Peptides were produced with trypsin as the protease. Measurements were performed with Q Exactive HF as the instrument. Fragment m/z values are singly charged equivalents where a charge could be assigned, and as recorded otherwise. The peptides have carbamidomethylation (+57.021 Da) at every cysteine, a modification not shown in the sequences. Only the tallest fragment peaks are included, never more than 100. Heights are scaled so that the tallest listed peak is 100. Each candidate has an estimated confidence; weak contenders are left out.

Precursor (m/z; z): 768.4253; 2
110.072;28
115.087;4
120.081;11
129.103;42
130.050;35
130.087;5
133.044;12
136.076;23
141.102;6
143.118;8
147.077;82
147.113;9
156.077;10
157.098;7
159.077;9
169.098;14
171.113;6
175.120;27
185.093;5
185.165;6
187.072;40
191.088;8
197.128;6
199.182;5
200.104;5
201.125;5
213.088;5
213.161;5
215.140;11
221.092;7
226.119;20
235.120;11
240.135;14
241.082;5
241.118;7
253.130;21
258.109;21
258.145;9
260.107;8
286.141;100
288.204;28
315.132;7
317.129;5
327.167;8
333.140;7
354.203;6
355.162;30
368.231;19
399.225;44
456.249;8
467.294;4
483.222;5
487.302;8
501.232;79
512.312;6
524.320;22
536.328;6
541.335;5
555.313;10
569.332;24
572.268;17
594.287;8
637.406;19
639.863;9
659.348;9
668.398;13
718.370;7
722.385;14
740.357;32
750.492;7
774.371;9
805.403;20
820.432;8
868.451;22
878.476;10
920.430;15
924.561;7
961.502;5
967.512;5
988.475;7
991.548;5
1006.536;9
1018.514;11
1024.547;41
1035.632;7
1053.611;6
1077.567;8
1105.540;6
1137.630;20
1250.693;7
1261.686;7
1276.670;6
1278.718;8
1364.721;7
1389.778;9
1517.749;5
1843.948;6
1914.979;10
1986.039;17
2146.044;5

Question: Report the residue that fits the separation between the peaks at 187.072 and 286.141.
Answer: The difference is 99.069, which corresponds to valine (V), residue mass 99.068.

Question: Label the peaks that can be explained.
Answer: 147.077 is y1, 333.140 is y3, 501.232 is y5, 572.268 is y6, 740.357 is y8, 868.451 is y9, 1024.547 is y11, 1137.630 is y12, 187.072 is b2, 286.141 is b3, 399.225 is b4, 512.312 is b5, 569.332 is b6, 668.398 is b7, 1035.632 is b11, 1389.778 is b15, 130.050 is y1-17, 258.109 is y2-18, 315.132 is y3-18, 483.222 is y5-18, 1006.536 is y11-18, 159.077 is a2, 258.145 is a3, 541.335 is a6, 129.103 is int. GV-28, 141.102 is int. PA-28, 143.118 is int. AV-28, 157.098 is int. GV, 169.098 is int. PA, 171.113 is int. AV, 185.165 is int. VL-28, 213.161 is int. VL, 226.119 is int. PAG, 240.135 is int. PAA, 355.162 is int. PAGE, 368.231 is int. KPAA

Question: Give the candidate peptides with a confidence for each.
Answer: DAVLLGVKPAAPAGEQ
Confidence in the match: 0.99